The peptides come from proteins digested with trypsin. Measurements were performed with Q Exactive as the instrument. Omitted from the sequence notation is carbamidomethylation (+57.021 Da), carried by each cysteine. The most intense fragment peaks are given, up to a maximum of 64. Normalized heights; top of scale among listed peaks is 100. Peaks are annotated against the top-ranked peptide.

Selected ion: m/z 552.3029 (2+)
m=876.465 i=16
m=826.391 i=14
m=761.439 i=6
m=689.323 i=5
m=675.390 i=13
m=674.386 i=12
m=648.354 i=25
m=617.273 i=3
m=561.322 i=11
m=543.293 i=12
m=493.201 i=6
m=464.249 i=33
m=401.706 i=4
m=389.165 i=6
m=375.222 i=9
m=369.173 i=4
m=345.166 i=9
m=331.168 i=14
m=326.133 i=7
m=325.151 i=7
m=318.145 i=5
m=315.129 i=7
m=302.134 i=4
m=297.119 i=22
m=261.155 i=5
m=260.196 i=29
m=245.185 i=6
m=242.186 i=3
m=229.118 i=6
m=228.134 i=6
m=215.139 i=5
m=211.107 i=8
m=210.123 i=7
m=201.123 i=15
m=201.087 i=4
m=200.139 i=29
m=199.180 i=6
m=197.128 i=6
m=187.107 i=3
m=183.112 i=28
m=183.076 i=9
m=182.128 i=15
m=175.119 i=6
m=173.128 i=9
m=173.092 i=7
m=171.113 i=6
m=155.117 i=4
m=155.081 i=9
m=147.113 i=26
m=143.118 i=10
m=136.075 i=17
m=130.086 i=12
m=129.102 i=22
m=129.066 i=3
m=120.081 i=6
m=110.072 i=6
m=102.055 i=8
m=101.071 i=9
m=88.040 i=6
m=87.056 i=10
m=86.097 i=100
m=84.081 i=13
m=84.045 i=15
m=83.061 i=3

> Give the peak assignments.
147.113 = y(1) +K | 260.196 = y(2) +L | 375.222 = y(3) +D | 561.322 = y(5) +SV | 648.354 = y(6) +S | 761.439 = y(7) +L | 876.465 = y(8) +D | 228.134 = b(2) +QV | 129.102 = y(1)-H2O | 130.086 = y(1)-NH3 | 242.186 = y(2)-H2O | 210.123 = b(2)-H2O | 211.107 = b(2)-NH3 | 325.151 = b(3)-H2O | 326.133 = b(3)-NH3 | 826.391 = b(8)-H2O | 101.071 = a(1) | 200.139 = a(2) | 543.293 = precursor-H2O 2+ | 173.128 = internal LS-CO | 183.112 = internal LS-H2O | 187.107 = internal SV | 201.123 = internal LS | 229.118 = internal DL | 302.134 = internal SVD | 389.165 = internal SSVD | 84.045 = imm Q-NH3 | 84.081 = imm K-NH3 | 86.097 = imm L/I | 88.040 = imm D

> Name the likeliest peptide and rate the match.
{"QVDLSSVDLK": "99%"}

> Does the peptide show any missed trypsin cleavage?
None were missed.

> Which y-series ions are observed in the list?
y1, y2, y3, y5, y6, y7 and y8.

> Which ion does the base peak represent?
The peak at m/z 86.097 is imm L/I: the immonium ion of leucine or isoleucine.

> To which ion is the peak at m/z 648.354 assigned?
The ion observed at m/z 648.354 is y(6). It represents the last 6 residues (SSVDLK), charge 1+.